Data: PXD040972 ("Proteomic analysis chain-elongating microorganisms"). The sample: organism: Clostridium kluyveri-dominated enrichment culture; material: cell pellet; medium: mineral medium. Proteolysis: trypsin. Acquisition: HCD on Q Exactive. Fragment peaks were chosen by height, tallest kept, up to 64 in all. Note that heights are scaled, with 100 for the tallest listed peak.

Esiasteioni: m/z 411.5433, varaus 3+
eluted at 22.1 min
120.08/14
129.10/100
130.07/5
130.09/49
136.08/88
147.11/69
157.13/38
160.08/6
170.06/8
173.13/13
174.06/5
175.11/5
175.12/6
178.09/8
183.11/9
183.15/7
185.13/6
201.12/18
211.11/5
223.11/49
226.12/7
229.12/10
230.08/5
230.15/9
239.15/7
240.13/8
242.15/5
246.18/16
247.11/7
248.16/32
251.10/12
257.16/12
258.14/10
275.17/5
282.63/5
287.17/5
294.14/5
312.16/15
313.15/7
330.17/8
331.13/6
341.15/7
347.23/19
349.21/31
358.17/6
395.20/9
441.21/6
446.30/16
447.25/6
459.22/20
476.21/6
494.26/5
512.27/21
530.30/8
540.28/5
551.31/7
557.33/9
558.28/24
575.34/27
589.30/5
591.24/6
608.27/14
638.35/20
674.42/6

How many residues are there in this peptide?
10 amino acid residues.

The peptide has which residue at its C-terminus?
K, that is, lysine.

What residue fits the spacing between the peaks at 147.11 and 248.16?
The gap equals 101.05 and corresponds to threonine (T), which has a residue mass of 101.05.

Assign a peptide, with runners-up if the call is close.
SYKDNLYTTK, near certain

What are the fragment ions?
y1-18	129.10
y1-17	130.09
imm. Y	136.08
y1	147.11
y3^2+	175.11
a2	223.11
DN internal	230.08
y2-18	230.15
y2	248.16
b2	251.10
y3	349.21
KDN internal	358.17
b4-18	476.21
y4-18	494.26
y4	512.27
b5-17	591.24
b5	608.27

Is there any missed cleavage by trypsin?
1, located after K3.

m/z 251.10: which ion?
What appears at m/z 251.10 is b2, namely the first 2 residues (SY), charge 1+.

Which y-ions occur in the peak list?
y1, y2, y3 and y4.